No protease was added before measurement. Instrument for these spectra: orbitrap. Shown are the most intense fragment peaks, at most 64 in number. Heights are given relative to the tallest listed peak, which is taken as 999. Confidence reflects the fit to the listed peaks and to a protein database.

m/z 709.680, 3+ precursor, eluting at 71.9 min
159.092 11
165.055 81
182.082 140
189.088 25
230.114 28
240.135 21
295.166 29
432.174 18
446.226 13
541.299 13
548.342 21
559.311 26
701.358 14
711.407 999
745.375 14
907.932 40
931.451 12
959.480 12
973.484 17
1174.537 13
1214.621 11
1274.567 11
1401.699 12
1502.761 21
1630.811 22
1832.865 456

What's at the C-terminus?
Tyrosine (Y)

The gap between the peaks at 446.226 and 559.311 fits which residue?
Subtraction gives 113.085, which matches the residue mass of leucine or isoleucine (L/I) (113.084).

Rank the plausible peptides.
TSEKLGEWNEKVTQSDLY (high)

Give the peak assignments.
  182.082 y1
  295.166 y2
  189.088 b2
  446.226 b4
  559.311 b5
  745.375 b7
  931.451 b8
  1174.537 b10
  1401.699 b12
  701.358 b12²⁺
  1502.761 b13
  1630.811 b14
  1832.865 b16
  973.484 b17²⁺
  541.299 b5-H2O
  907.932 b16-H2O²⁺
  230.114 internal-TQ
  432.174 internal-TQSD
  159.092 imm(W)

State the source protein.
Tumor protein D54 (TPD52L2, O43399), residues 109 to 126.

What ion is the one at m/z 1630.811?
m/z 1630.811: b14, the first 14 residues (TSEKLGEWNEKVTQ), charge 1+.

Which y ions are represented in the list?
y1 and y2.

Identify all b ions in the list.
b2, b4, b5, b7, b8, b10, b12, b13, b14, b16 and b17.